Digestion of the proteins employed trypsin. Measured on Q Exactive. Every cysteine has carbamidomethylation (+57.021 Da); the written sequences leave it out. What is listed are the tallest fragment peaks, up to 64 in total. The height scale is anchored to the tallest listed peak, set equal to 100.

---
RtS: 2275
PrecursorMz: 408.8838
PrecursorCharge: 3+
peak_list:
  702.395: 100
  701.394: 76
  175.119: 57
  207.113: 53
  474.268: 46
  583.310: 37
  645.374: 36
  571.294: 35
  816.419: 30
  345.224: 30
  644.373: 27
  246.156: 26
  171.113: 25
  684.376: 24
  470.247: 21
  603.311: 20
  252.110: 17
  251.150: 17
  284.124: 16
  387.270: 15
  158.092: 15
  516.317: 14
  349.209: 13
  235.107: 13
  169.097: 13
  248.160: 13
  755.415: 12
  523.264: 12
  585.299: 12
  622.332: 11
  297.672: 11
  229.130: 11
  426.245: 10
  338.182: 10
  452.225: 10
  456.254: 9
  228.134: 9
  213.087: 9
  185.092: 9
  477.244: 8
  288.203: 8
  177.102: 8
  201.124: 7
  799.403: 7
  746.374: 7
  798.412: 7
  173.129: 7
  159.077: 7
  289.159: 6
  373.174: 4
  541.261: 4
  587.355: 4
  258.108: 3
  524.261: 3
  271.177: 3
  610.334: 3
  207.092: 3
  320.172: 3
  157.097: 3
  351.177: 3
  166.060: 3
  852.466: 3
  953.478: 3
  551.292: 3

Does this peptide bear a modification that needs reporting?
None to report.

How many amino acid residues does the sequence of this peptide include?
Length: 12 residues.

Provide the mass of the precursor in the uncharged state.
Subtract 1.00728 from the m/z and multiply the result by 3: 1223.630 Da.

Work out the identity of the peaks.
{"175.119": "y1", "470.247": "y4", "571.294": "y5", "684.376": "y6", "755.415": "y7", "852.466": "y8", "373.174": "b4", "541.261": "b6", "158.092": "y1-NH3", "284.124": "internal DPA"}

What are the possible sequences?
* SGIDPALTGTHR: 99%

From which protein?
Nitrate oxidoreductase, alpha subunit (nxrA, A0ABM8RCK9, Nitrospira defluvii), residues 459 to 470.

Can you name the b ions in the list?
b4 and b6.

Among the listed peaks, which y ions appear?
y1, y4, y5, y6, y7 and y8.